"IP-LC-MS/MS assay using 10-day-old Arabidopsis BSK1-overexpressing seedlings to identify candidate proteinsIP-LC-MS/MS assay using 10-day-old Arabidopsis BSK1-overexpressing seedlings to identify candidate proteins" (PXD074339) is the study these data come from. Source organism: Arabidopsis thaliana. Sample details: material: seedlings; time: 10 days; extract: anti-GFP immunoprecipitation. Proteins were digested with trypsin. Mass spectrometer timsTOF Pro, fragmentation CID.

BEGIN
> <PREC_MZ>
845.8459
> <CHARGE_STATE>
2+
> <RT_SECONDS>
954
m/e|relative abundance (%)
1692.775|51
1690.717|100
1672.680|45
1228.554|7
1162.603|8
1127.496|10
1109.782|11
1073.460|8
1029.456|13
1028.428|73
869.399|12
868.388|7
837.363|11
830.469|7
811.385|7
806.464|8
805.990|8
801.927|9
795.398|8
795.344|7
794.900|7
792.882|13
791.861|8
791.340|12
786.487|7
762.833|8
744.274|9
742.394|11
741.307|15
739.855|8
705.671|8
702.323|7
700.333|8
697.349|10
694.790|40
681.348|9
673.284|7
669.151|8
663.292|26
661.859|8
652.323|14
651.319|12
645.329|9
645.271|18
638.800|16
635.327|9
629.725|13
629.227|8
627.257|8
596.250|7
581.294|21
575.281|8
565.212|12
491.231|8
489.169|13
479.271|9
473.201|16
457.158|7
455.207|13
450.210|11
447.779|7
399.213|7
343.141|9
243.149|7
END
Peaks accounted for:
868.388: y8
1028.428: y9 +C[+57.0215]
1127.496: y10 +V
694.790: y12^2 +C[+57.0215]T
645.271: b6-H2O
Interpretation: SSQC[+57.0215]TVC[+57.0215]GDNSSFNK (confidence 0.90)
Formula: C65H103N21O28S2; Calculated mass: 1689.6723 Da; Intensity explained: 17%; Bond coverage: 4 of 14; Measured neutral mass: 1689.677 Da